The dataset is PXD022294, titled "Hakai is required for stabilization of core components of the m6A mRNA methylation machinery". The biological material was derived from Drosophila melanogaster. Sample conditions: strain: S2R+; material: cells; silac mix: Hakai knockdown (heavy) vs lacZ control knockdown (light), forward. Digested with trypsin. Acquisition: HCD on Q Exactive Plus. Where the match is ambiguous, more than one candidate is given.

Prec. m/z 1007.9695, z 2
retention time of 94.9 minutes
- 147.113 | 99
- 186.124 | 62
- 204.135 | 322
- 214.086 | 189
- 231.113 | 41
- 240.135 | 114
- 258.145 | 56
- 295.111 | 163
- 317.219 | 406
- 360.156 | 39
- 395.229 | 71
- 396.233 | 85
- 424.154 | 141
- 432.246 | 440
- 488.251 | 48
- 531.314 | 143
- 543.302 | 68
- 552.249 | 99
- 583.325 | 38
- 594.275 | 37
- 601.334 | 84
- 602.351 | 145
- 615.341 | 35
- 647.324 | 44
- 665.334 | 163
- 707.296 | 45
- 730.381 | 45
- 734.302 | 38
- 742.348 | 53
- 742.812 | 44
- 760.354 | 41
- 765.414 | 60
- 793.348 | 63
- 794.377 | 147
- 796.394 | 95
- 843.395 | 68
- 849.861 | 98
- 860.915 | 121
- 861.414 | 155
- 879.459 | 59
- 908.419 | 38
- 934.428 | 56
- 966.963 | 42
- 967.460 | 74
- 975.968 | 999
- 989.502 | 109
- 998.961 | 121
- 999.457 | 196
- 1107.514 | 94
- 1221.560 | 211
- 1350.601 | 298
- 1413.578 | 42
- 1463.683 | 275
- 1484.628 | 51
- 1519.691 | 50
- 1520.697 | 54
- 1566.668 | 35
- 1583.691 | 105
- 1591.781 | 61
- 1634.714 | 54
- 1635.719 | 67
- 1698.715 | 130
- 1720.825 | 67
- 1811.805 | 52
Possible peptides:
  FM[+15.9949]EKLENC[+125.0477]NYAVDLGK, probability 0.99
Modifications: oxidation on M2 and N-ethylmaleimide on C8 | Precursor mass error: +3.4 ppm | Matched intensity: 87% | Bonds covered: 15 of 15 | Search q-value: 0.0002 | Observed mass: 2013.924 Da
Assigned peaks: y1 (147.113), y2-18 (186.124), y2 (204.135), b2-64 (231.113), internal EK-18 (240.135), internal EK (258.145), b2 (295.111), y3 (317.219), b3-64 (360.156), b3 (424.154), y4 (432.246), b4-64 (488.251), y5 (531.314), b4 (552.249), b5-64 (601.334), y6 (602.351), b5-18 (647.324), b5 (665.334), b10^2+ (707.296), b6-64 (730.381), b11-17^2+ (734.302), b11^2+ (742.812), y7 (765.414), b6 (794.377), y13^2+ (796.394), b13^2+ (849.861), y14^2+ (860.915), y14^2+ 13C (861.414), y8 (879.459), b7 (908.419), y15^2+ (934.428), precursor-64^2+ (975.968), precursor-18^2+ (998.961), precursor-17^2+ (999.457), y9 (1107.514), y10 (1221.560), y11 (1350.601), b10 (1413.578), y12 (1463.683), b11 (1484.628), b12-64 (1519.691), b12-64 13C (1520.697), b12-17 (1566.668), b12 (1583.691), y13 (1591.781), b13-64 (1634.714), b13-64 13C (1635.719), b13 (1698.715), y14 (1720.825), b14 (1811.805)